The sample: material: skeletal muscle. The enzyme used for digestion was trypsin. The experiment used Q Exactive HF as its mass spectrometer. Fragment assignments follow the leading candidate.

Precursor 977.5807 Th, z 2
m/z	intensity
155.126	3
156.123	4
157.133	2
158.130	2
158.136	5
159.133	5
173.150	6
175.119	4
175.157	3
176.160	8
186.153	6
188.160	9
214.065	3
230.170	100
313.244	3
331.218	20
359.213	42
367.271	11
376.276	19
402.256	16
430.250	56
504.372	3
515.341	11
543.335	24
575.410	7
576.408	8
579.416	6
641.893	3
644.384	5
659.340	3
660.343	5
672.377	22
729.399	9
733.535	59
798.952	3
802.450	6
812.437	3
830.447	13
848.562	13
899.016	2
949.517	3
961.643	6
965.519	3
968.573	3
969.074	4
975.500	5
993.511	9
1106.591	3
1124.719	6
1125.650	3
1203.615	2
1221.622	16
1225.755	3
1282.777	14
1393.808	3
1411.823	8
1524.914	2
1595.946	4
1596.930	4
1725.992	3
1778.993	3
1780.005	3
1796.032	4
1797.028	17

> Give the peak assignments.
230.17 intact tag | 331.22 a_1+ | 359.21 b_1+ | 376.28 y_1+ | 402.26 a_2+ | 430.25 b_2+ | 515.34 a_3+ | 543.34 b_3+ | 641.89 y_7++ | 644.38 a_4+ | 672.38 b_4+ | 729.40 b_5+ | 733.54 y_2+ | 802.45 a_6+ | 812.44 b_6-H2O+ | 830.45 b_6+ | 848.56 y_3+ | 961.64 y_4+ | 965.52 a_7+ | 968.57 parent-H2O++ | 969.07 parent-NH3++ | 975.50 b_7-H2O+ | 993.51 b_7+ | 1106.59 b_8+ | 1124.72 y_5+ | 1203.62 b_9-H2O+ | 1221.62 b_9+ | 1225.76 y_6+ | 1282.78 y_7+ | 1393.81 y_8-H2O+ | 1411.82 y_8+ | 1524.91 y_9+ | 1595.95 y_10+

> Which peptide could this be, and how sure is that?
[TMT6plex]-EAIEGTYIDK[TMT6plex]K[TMT6plex], probability 99%

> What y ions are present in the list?
y1, y2, y3, y4, y5, y6, y7, y8, y9 and y10.

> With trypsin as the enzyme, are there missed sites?
1 found, after K10.